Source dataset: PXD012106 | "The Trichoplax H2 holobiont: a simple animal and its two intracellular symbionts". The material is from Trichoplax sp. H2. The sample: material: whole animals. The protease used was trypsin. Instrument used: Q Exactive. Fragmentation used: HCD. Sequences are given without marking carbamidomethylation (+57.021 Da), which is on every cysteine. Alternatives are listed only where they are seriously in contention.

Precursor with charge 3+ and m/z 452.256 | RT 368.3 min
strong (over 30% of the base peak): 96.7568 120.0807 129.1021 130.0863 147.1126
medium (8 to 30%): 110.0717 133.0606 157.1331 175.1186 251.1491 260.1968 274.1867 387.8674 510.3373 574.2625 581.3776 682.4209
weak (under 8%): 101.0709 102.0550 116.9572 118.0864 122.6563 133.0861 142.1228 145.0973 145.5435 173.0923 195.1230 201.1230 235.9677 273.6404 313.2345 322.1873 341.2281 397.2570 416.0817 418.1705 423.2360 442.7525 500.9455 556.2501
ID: CKEVGVTALHIK
Match probability: 0.99
Modifications: only the fixed ones | Molecular formula: C59H103N17O17S | Matched intensity: 54% | Bond coverage: 8 of 11 | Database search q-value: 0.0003 | Protein: 40S ribosomal protein S14 (TRIADDRAFT_36348, B3S4M7) | Location: 85-96 | Observed mass: 1353.746 Da
Ion assignments:
102.0550	immonium E
110.0717	immonium H
129.1021	y1-H2O
130.0863	y1-NH3
147.1126	y1
260.1968	y2
322.1873	internal ALH
397.2570	y3
418.1705	b3
423.2360	internal TALH
510.3373	y4
556.2501	b5-H2O
574.2625	b5
581.3776	y5
682.4209	y6